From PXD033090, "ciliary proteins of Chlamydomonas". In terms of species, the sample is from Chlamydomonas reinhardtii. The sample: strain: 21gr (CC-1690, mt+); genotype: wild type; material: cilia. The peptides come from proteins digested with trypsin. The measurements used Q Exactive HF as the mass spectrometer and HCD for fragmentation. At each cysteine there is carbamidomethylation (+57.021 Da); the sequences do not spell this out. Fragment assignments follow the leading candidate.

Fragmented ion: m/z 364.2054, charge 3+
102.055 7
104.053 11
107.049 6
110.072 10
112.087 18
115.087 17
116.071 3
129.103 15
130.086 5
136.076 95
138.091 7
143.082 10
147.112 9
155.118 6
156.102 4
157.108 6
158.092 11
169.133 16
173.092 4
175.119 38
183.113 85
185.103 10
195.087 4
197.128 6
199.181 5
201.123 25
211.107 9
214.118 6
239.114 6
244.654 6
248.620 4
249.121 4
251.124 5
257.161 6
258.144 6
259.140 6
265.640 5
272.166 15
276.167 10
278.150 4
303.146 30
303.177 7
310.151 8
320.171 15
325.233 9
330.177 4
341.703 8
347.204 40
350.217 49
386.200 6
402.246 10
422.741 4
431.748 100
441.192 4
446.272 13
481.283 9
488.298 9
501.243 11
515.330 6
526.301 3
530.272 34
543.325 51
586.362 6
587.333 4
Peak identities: [(175.119, "y1"), (276.167, "y2"), (347.204, "y3"), (446.272, "y4"), (543.325, "y5"), (272.166, "y5++"), (350.217, "y6++"), (431.748, "y7++"), (481.283, "y8++"), (157.108, "y1-H2O"), (158.092, "y1-NH3"), (259.140, "y2-NH3"), (330.177, "y3-NH3"), (526.301, "y5-NH3"), (341.703, "y6-NH3++"), (422.741, "y7-H2O++"), (211.107, "b2-H2O"), (530.272, "b4-H2O"), (265.640, "b4-H2O++"), (102.055, "a1"), (201.123, "a2"), (169.133, "int(PV-CO)"), (173.092, "int(AT)"), (197.128, "int(PV)"), (320.171, "int(YR)"), (112.087, "imm(R-NH3)"), (136.076, "imm(Y)")]
Leading candidate: EVYRPVATR
Confidence: confident
Chemical formula: C48H79N15O14
Theoretical neutral mass: 1089.5931 Da
Measured neutral mass: 1089.594 Da
Order taken from the database: none